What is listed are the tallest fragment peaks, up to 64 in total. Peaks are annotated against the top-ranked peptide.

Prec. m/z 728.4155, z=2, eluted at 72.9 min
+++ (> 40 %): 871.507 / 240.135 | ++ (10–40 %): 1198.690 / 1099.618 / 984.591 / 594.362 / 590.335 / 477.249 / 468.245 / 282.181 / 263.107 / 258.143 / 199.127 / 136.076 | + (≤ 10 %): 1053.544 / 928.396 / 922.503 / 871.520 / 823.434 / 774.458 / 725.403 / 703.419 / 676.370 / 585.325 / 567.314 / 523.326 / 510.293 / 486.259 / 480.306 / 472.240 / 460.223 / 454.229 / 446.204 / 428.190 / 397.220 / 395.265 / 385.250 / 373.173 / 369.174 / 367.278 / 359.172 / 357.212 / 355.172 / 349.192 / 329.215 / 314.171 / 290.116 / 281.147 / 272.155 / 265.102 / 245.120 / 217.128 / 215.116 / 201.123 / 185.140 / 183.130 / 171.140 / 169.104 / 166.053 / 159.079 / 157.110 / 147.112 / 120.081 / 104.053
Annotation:
y1	147.11
y3	349.19
y4	477.25
y5	590.34
y6	703.42
y7	774.46
y8	871.51
y9	984.59
y10	1099.62
y11	1198.69
b2	159.08
b3	258.14
b4	357.21
b5	472.24
b6	585.33
y4-NH3	460.22
b3-H2O	240.14
b5-H2O	454.23
b6-H2O	567.31
internal TV	201.12
internal IPA	282.18
internal VVD	314.17
internal IPAL	395.27
internal PALIQ	523.33
internal PALIQA	594.36
M immonium	104.05
Candidates, best first: {"GTVVDIPALIQAMK": "almost certain"}
Modified residues: none | Molecular formula: C65H114N16O19S | Calculated monoisotopic mass: 1454.8167 Da | Mass error: -0.2 ppm | Backbone bonds with an ion: 11 of 13

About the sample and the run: Protease used: trypsin.